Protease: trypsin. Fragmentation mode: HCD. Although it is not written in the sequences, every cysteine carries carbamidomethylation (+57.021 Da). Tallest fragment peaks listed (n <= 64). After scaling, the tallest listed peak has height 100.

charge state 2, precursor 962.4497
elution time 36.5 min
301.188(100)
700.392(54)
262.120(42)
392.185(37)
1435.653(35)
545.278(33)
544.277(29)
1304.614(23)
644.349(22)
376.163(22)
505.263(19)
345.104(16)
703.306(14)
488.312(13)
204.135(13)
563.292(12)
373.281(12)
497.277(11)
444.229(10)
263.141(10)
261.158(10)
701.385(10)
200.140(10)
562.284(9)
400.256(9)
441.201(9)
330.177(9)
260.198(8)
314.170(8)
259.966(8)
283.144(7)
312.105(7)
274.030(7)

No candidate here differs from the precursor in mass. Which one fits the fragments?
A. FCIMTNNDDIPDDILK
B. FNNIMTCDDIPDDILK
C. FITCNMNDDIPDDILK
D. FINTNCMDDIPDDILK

The answer is B. Matched ions (b and y): 4 for A, 8 for B, 5 for C and 5 for D.

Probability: 99%
Assigned peaks: 260.198: y2 +LK; 373.281: y3 +I; 488.312: y4 +D; 700.392: y6 +PD; 1304.614: y11; 1435.653: y12 +M; 262.120: b2 +FN; 376.163: b3 +N; 441.201: internal DDIP